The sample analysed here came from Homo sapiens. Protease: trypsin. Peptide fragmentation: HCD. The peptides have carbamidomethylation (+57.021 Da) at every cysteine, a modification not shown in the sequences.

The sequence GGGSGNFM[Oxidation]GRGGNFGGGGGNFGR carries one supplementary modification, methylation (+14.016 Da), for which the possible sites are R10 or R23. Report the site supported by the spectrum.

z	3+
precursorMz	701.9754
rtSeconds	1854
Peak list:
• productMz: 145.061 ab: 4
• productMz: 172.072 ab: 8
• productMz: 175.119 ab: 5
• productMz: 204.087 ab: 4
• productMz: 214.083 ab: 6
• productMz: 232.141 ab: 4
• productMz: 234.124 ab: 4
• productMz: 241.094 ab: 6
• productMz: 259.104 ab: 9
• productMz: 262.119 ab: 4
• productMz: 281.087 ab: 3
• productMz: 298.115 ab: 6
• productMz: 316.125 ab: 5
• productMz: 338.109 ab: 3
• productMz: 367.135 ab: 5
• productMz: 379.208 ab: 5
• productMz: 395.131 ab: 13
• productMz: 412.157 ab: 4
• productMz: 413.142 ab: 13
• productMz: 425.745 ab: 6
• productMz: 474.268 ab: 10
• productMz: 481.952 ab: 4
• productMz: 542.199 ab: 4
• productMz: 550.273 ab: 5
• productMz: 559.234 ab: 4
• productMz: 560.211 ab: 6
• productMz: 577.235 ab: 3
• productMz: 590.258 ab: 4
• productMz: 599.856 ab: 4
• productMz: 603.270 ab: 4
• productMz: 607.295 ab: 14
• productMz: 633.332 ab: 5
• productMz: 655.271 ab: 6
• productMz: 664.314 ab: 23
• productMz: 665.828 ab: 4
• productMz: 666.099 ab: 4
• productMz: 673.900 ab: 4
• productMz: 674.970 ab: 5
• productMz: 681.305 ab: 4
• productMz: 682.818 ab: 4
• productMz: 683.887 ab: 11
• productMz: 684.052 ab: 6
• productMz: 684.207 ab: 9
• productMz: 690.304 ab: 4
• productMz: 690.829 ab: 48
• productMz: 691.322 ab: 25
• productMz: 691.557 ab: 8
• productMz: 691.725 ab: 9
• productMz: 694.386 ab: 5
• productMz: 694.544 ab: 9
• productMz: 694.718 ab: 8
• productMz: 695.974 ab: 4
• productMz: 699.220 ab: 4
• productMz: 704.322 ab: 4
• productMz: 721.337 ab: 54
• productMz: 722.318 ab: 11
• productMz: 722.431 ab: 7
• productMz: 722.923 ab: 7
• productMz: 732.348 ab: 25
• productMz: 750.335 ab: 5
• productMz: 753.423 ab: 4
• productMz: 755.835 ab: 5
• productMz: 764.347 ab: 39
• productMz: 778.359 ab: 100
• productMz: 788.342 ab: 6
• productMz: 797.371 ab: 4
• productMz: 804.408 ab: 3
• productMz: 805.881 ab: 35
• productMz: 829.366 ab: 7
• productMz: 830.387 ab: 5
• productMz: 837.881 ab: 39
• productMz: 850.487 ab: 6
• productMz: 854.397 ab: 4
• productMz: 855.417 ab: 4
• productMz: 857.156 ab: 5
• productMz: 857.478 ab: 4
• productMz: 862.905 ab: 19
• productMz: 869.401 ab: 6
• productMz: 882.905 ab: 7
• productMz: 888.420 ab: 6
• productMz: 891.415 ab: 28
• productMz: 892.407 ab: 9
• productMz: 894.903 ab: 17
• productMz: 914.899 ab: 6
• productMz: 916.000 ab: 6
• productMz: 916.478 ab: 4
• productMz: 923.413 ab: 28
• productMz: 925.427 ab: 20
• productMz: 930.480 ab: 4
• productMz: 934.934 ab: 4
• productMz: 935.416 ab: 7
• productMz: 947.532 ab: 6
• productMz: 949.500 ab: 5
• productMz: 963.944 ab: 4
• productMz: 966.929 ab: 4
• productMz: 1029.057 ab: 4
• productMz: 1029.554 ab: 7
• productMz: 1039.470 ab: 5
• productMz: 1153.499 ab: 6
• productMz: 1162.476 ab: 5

Checked against y_7 at 664.314, y_8 at 721.337 and y_9 at 778.359: R10 fits, no fit for R23. The site is R10, and the peptide is written GGGSGNFM[Oxidation]GR[Methyl]GGNFGGGGGNFGR.

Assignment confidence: very strong
Interpreted peaks:
m/z 175.119: y_1
m/z 232.141: y_2
m/z 379.208: y_3
m/z 550.273: y_5
m/z 607.295: y_6
m/z 664.314: y_7
m/z 721.337: y_8
m/z 778.359: y_9
m/z 925.427: y_10
m/z 1039.470: y_11
m/z 690.829: y_15^2
m/z 764.347: y_16^2
m/z 837.881: y_17^2
m/z 894.903: y_18^2
m/z 923.413: y_19^2
m/z 966.929: y_20^2
m/z 172.072: b_3
m/z 259.104: b_4
m/z 316.125: b_5
m/z 577.235: b_7
m/z 732.348: y_16-64^2
m/z 755.835: y_16-17^2
m/z 805.881: y_17-64^2
m/z 829.366: y_17-17^2
m/z 862.905: y_18-64^2
m/z 891.415: y_19-64^2
m/z 914.899: y_19-17^2
m/z 934.934: y_20-64^2
m/z 241.094: b_4-18
m/z 298.115: b_5-18
m/z 412.157: b_6-18
m/z 413.142: b_6-17
m/z 560.211: b_7-17
m/z 1162.476: b_13-17
m/z 655.271: b_14-17^2
m/z 695.974: precursor-18^3
m/z 145.061: internal GS
m/z 234.124: internal NF-28
m/z 262.119: internal NF